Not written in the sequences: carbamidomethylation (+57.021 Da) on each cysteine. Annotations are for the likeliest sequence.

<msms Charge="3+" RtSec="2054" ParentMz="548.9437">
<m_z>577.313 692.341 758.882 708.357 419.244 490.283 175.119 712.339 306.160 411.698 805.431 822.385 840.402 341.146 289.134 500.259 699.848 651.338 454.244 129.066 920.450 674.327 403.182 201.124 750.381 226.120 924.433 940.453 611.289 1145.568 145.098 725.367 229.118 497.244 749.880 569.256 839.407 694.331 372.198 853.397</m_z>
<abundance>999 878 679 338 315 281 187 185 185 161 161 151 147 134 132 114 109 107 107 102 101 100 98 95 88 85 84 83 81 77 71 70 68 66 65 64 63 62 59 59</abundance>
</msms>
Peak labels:
175.12  y1 +R
306.16  y2 +M
419.24  y3 +I
490.28  y4 +A
577.31  y5 +S
692.34  y6 +D
805.43  y7 +L
920.45  y8 +D
1145.57  y10 +PQ
651.34  y11++ +R
708.36  y12++ +N
758.88  y13++ +T
129.07  b2 +GA
500.26  b5 +TNR
725.37  b7 +PQ
840.40  b8 +D
289.13  y2-NH3
674.33  y6-H2O
699.85  y12-NH3++
749.88  y13-H2O++
822.39  b8-H2O
411.70  b8-H2O++
201.12  internal DL-CO
226.12  internal PQ
229.12  internal DL
341.15  internal PQD
372.20  internal TNR
569.26  internal PQDLD
750.38  y13-H2O++ isotope
Assignment: GATNRPQDLDSAIMR
Confidence in the match: 99%
Formula: C66H113N23O24S; Calculated monoisotopic mass: 1643.8050 Da; Bond coverage: 12 of 14; Source protein: Outer mitochondrial transmembrane helix translocase (ATAD1, Q8NBU5)

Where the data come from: The analysed material came from Homo sapiens. Acquired with HCD fragmentation.